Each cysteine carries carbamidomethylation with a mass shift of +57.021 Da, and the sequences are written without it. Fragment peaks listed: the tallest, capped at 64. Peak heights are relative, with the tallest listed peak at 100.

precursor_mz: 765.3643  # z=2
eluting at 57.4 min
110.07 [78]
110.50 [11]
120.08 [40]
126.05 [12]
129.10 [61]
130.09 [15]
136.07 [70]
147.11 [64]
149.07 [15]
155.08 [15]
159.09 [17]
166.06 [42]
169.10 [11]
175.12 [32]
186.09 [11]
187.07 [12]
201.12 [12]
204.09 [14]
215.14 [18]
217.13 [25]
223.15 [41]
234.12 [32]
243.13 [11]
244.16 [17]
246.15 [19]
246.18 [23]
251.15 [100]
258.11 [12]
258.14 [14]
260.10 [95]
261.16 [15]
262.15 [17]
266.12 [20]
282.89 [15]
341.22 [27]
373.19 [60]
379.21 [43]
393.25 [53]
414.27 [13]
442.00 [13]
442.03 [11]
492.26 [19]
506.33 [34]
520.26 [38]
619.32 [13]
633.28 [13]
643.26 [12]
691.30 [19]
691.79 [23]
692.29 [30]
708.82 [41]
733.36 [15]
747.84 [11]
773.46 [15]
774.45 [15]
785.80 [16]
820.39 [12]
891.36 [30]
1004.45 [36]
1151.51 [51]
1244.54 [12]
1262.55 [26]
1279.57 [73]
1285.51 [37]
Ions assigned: imm H = 110.07, imm F = 120.08, y1 = 175.12, a2 = 223.15, y2 = 246.15, b2 = 251.15, b3 = 379.21, y5 = 633.28, y11++ = 708.82, y7 = 891.36, y8 = 1004.45, y9 = 1151.51, y10-NH3 = 1262.55, y10 = 1279.57
Sequences that fit:
#1 LHQFLEEEEEAR (prob. 99%)
Theoretical neutral mass: 1528.7158 Da
Intensity explained: 34%
Measured neutral mass: 1528.714 Da
Order taken from the database: none

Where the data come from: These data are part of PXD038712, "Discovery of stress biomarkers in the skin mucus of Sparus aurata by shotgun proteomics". This one is from Sparus aurata. Conditions of this sample: material: skin mucus; treatment: hypoxia. Digestion of the proteins employed trypsin. Instrument: Q Exactive.